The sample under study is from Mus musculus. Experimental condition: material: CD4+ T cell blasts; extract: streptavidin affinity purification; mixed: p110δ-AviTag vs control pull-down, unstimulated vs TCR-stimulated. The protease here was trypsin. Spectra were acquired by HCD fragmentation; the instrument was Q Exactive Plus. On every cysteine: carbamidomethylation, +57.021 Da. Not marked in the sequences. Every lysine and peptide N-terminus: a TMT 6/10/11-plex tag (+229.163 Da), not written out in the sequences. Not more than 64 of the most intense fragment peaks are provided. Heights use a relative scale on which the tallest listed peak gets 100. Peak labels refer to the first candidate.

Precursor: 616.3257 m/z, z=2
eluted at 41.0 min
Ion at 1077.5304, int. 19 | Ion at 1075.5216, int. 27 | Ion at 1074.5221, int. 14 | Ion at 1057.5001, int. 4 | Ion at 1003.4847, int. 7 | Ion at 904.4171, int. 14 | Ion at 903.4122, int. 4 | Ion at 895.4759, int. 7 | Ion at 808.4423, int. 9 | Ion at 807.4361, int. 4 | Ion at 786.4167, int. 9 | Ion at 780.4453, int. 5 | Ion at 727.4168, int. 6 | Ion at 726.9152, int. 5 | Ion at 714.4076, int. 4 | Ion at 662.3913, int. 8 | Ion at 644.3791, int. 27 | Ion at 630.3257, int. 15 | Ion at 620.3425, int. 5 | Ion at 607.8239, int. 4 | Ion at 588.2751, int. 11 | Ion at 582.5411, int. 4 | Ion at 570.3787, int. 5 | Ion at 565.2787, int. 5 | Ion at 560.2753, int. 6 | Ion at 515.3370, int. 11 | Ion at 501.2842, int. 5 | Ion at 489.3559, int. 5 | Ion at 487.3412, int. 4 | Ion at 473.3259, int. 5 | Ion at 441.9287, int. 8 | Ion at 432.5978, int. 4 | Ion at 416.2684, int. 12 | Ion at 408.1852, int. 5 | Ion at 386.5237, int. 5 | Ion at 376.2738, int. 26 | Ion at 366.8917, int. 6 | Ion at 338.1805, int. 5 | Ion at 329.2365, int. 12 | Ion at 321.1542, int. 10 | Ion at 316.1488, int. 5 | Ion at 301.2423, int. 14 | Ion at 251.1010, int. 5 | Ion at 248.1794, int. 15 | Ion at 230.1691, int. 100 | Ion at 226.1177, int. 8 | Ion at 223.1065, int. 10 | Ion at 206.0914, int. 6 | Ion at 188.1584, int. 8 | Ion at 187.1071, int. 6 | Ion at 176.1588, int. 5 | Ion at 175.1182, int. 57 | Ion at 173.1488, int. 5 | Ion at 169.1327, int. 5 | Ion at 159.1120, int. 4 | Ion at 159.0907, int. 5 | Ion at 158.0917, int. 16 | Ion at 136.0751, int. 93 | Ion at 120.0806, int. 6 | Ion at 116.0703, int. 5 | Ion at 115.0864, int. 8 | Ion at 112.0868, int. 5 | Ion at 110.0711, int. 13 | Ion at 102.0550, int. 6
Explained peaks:
imm(E)	102.0550
imm(R-NH3)	112.0868
imm(Y)	136.0751
y1-NH3	158.0917
y1	175.1182
tag ion	230.1691
a1	301.2423
SVE internal	316.1488
y2-NH3	321.1542
b1	329.2365
y2	338.1805
y3-NH3	408.1852
b2	416.2684
a3	487.3412
b3	515.3370
y4	588.2751
b4	644.3791
b5	807.4361
y7	903.4122
Proposed peptide: VSVEYSYR
Certainty: secure
PTMs: only the fixed ones
Chemical formula: C53[13C]4H87N12[15N]O17
Theoretical neutral mass: 1230.6447 Da
Matched intensity: 52%
Observed mass: 1230.637 Da
Order taken from the database: none